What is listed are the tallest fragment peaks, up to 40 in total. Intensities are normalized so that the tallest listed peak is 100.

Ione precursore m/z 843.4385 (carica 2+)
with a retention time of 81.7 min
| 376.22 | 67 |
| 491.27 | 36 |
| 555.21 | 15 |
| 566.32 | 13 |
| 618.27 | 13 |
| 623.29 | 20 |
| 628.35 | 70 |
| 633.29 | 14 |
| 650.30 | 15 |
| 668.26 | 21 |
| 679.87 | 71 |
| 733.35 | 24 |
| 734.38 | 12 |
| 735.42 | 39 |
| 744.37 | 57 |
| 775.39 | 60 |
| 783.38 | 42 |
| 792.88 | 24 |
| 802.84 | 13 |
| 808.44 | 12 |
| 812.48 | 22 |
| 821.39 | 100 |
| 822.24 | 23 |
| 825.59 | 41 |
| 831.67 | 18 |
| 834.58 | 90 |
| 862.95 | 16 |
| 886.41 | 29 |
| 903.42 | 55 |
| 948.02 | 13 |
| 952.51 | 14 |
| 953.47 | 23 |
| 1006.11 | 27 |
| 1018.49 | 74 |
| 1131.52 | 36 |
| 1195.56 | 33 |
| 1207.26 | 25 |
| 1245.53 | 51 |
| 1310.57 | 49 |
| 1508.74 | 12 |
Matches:
* TPELNLDQFHDK(tmt): 0.99
Intensity explained: 67%
Bond coverage: 11 of 11
Protein match: Calnexin (CANX, P27824)
Taxon: Homo sapiens
Order not shown by the fragments: none
Assigned peaks:
| 376.22 | 67 | <y1>
| 491.27 | 36 | <y2>
| 555.21 | 15 | <b5>
| 566.32 | 13 | <y7++>
| 618.27 | 13 | <unknown>
| 623.29 | 20 | <y8++>
| 628.35 | 70 | <y3>
| 633.29 | 14 | <unknown>
| 650.30 | 15 | <b6-H2O>
| 668.26 | 21 | <b6>
| 679.87 | 71 | <y9++>
| 733.35 | 24 | <unknown>
| 734.38 | 12 | <unknown>
| 735.42 | 39 | <unknown>
| 744.37 | 57 | <y10++>
| 775.39 | 60 | <y4>
| 783.38 | 42 | <b7>
| 792.88 | 24 | <y11++>
| 802.84 | 13 | <unknown>
| 808.44 | 12 | <unknown>
| 812.48 | 22 | <unknown>
| 821.39 | 100 | <unknown>
| 822.24 | 23 | <unknown>
| 825.59 | 41 | <unknown>
| 831.67 | 18 | <unknown>
| 834.58 | 90 | <p-H2O++>
| 862.95 | 16 | <unknown>
| 886.41 | 29 | <y5-NH3>
| 903.42 | 55 | <y5>
| 948.02 | 13 | <unknown>
| 952.51 | 14 | <unknown>
| 953.47 | 23 | <unknown>
| 1006.11 | 27 | <unknown>
| 1018.49 | 74 | <y6>
| 1131.52 | 36 | <y7>
| 1195.56 | 33 | <b10>
| 1207.26 | 25 | <unknown>
| 1245.53 | 51 | <y8>
| 1310.57 | 49 | <b11>
| 1508.74 | 12 | <unknown>

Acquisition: The sample derives from Homo sapiens. The sample was digested using trypsin. Note that the data were acquired on Orbitrap Fusion with CID fragmentation. Fragments were measured at unit resolution, so match them within 0.5 m/z.